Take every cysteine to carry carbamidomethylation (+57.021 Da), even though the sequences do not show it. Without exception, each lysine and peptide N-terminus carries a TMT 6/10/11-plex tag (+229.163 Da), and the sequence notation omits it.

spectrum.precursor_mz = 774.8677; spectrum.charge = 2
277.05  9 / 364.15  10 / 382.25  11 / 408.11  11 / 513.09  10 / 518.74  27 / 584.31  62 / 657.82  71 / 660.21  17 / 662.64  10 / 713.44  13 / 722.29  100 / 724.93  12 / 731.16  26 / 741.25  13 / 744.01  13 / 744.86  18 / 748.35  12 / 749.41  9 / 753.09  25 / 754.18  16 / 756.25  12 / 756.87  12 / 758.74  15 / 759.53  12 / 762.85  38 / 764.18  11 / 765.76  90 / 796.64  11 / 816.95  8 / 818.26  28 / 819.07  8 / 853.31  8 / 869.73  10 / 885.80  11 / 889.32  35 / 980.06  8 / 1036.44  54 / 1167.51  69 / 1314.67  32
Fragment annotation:
* 382.25 = y3
* 513.09 = y4
* 660.21 = y5
* 731.16 = y6
* 818.26 = b6
* 889.32 = b7
* 1036.44 = b8
* 1167.51 = b9
* 1314.67 = b10
* 364.15 = y3-H2O
* 765.76 = p-H2O++
* 819.07 = b6 M+1
Best match: IADGTMAFMFES
Match confidence: 0.90
Chemical formula: C66[13C]4H106N13[15N]O21S2; Calculated mass: 1547.7203 Da; Error: +0.4 ppm; Explained intensity: 40%; Cleavages seen: 5 of 11; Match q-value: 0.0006; From protein: Homogentisate 1,2-dioxygenase (Hgd, O09173); Precursor neutral mass: 1547.721 Da; Peptide ends: one end was not made by the enzyme; Order not fixed by the main ion series: I1-M6, E11-S12

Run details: Organism(s): Mus musculus. Liver proteomes from male and female mice of 58 Collaborative Cross inbred strains were profiled to study genetic and sex regulation of protein abundance and map protein QTLs. Samples were multiplexed in twelve TMT11plex sets with a pooled reference channel, each fractionated before LC-MS/MS. Conditions of this sample: material: liver; strain: Collaborative Cross inbred strains (mixed); mixed: 10 Collaborative Cross mice of both sexes plus pooled reference channel. The digestion used trypsin. For these measurements the instrument was Orbitrap Fusion Lumos and fragmentation was done by CID. The fragment scans are low resolution (about ±0.5 m/z).